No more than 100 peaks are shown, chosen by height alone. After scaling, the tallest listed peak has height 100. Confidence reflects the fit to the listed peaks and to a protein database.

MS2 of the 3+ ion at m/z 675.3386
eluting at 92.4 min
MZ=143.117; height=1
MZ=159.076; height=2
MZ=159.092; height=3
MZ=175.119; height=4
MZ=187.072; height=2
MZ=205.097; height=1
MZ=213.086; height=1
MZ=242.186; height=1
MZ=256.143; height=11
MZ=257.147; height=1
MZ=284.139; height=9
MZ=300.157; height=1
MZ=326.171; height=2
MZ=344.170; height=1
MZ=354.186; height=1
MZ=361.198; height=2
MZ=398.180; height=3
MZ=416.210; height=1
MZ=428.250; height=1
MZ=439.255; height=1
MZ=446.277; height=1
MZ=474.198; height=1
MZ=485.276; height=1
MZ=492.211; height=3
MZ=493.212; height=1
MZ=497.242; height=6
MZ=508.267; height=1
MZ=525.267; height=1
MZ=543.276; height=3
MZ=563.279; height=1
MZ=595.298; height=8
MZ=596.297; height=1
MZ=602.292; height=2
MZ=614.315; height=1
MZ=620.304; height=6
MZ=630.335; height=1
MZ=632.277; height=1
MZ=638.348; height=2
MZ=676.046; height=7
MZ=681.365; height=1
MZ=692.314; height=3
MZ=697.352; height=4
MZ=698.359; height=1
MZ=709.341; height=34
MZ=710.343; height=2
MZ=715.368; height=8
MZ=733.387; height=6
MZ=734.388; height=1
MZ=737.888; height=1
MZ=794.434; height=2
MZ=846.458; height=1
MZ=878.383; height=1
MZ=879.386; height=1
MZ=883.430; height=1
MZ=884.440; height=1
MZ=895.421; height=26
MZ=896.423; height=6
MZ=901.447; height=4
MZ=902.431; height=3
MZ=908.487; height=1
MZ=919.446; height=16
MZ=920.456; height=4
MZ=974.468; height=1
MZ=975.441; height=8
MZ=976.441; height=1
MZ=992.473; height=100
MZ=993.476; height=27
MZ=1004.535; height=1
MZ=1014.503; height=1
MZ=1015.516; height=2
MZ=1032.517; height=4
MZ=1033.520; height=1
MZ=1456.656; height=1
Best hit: DALKDATFGIPWNSFWR 0.99
PTMs: none
Error: -0.6 ppm
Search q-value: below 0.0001
Source protein: Amidase domain-containing protein (SMACR_00040, A0A8S8ZLD5)
Protein's organism: Sordaria macrospora
Neutral mass: 2022.994 Da
Stretches of unproven order: D1-A2, F8-G9
Labelled peaks:
159.076	a2
159.092	imm. W
175.119	y1
187.072	b2
205.097	internal FG
242.186	internal LK
256.143	internal PW-CO
257.147	internal PW-CO M+1
284.139	internal PW
300.157	b3
344.170	y2-NH3
361.198	y2
398.180	internal PWN
428.250	b4
508.267	y3
525.267	b5-H2O
543.276	b5
595.298	y4
596.297	y4 M+1
614.315	b6
692.314	y5-NH3
697.352	b7-H2O
698.359	b7-H2O M+1
709.341	y5
710.343	y5 M+1
715.368	b7
895.421	y6
896.423	y6 M+1
901.447	b9-H2O
902.431	b9-NH3
919.446	b9
920.456	b9 M+1
974.468	y7-H2O
975.441	y7-NH3
976.441	y7-NH3 M+1
992.473	y7
993.476	y7 M+1
1015.516	b10-NH3

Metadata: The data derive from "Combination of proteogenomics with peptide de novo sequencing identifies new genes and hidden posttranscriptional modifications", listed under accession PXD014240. Sample source (organism): Sordaria macrospora. Conditions of this sample: strain: R19027 (wild type); genotype: wild type; genome: PRJNA391581; material: mycelium; time: 7 days; medium: BMM liquid medium; method: trypsin digestion, pH 8. For digestion, trypsin was used.